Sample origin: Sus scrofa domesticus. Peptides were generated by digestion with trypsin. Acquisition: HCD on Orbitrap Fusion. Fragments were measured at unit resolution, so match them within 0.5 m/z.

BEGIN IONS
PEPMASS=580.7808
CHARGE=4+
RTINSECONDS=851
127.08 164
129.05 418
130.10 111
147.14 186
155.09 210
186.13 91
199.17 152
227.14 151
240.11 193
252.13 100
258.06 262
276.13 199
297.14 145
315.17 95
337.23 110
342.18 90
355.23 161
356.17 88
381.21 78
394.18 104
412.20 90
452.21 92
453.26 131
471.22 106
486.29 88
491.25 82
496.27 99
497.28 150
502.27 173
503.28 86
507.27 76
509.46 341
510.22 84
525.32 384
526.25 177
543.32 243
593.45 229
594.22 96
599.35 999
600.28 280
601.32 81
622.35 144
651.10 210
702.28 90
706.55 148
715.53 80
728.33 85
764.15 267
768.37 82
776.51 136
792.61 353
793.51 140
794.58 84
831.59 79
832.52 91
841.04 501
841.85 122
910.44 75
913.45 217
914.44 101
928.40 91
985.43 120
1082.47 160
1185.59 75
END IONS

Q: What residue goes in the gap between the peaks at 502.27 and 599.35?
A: Gap: 97.08 | Match: proline (P) | Residue mass: 97.05

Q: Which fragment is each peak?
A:
147.14 → y1 +K
276.13 → y2 +E
502.27 → y4 +PE
599.35 → y5 +P
728.33 → y6 +E
913.45 → y8 +GQ
1185.59 → y11 +SGK
651.10 → y12++ +D
715.53 → y13++ +E
764.15 → y14++ +P
509.46 → y14+++
792.61 → y15++ +G
841.04 → y16++ +P
486.29 → b4
543.32 → b5 +G
129.05 → y1-H2O
240.11 → b2-H2O
355.23 → b3-H2O
525.32 → b5-H2O
622.35 → b6-H2O
776.51 → b8-H2O
593.45 → y11++ or y17+++
600.28 → y5 isotope
914.44 → y8 isotope

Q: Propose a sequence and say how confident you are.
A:
  EKDLGPPGPEDSGKGQEPPEEK, 0.99

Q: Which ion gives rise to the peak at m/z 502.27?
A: You are looking at y4 at m/z 502.27, which corresponds to the last 4 residues (PEEK), charge 1+.

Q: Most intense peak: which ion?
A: That peak, m/z 599.35, is y5: the last 5 residues (PPEEK), charge 1+.

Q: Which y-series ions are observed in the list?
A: y1, y2, y4, y5, y6, y8, y11, y12, y13, y14, y15 and y16.

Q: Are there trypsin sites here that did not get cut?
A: Yes; the enzyme missed 2, after K2 and K14.